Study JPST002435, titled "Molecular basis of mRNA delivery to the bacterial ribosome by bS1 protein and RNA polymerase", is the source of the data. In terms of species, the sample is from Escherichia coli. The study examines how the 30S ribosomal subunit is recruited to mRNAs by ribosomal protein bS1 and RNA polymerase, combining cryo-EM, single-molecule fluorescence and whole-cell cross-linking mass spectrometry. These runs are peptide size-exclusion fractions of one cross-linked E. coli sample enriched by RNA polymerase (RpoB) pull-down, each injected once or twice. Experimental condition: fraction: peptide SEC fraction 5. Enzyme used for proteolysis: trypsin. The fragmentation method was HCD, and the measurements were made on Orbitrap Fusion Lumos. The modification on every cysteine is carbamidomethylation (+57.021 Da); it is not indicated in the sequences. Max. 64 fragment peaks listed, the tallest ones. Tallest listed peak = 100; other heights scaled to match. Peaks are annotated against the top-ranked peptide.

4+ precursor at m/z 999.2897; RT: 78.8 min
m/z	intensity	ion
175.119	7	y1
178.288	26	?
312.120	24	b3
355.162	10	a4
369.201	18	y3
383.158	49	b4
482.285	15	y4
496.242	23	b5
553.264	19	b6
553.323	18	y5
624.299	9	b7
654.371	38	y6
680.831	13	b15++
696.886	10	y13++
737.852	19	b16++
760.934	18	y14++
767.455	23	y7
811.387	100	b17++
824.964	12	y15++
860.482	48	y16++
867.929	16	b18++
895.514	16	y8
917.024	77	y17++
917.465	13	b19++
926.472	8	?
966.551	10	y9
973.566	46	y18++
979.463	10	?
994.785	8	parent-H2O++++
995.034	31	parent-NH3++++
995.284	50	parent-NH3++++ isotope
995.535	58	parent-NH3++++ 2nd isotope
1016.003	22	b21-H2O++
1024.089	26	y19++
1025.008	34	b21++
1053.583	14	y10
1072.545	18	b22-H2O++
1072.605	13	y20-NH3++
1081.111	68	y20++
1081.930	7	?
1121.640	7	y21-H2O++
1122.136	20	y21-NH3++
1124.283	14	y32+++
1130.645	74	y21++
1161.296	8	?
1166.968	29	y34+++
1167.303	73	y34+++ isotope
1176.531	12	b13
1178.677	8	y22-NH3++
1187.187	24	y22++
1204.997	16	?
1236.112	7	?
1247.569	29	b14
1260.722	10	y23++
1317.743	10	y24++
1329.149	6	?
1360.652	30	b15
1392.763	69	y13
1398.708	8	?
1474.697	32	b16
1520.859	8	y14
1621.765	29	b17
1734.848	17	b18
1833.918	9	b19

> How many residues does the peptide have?
39 residues.

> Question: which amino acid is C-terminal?
Arginine, written R.

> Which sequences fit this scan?
1) (pyro)-QEAALGAGAAHSEALNFIVNTILAQKPELSAQLTAIGHR [secure, 99%]

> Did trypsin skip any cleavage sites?
It has none.